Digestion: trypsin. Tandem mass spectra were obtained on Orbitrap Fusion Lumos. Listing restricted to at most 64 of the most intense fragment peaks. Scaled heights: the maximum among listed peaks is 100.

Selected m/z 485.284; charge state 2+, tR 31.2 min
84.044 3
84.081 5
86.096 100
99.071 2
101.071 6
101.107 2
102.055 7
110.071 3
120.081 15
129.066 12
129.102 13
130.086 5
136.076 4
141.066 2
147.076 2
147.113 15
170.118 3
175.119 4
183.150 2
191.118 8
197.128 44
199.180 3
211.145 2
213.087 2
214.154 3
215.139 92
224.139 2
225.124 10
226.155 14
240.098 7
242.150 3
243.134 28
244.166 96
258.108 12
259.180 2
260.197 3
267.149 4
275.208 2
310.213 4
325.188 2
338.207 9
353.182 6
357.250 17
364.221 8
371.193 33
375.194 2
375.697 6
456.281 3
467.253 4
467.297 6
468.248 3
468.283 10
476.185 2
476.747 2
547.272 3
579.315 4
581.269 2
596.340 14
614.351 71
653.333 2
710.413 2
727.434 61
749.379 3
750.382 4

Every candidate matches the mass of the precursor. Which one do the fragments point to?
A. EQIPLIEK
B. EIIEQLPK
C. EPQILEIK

B; EIIEQLPK.

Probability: 99%
Peak annotations: y1 +K (147.11), y2 +P (244.17), y3 +L (357.25), y5 +EQ (614.35), y6 +I (727.43), y6^2 (364.22), b2 +EI (243.13), y1-18 (129.10), y1-17 (130.09), y2-18 (226.16), y4-18 (467.30), y4-17 (468.28), y5-18 (596.34), y6-17 (710.41), b2-18 (225.12), b3-18 (338.21), b4-18 (467.25), a1 (102.06), a2 (215.14), int. LP-28 (183.15), int. LP (211.15), int. QL-28 (214.15), int. EQ-18 (240.10), int. QL (242.15), int. EQ (258.11), int. IEQ-18 (353.18), int. IEQ (371.19), int. EQLP (468.25), imm(E-18) (84.04), imm(K-17) (84.08), imm(L/I) (86.10), imm(Q) (101.07), imm(K) (101.11)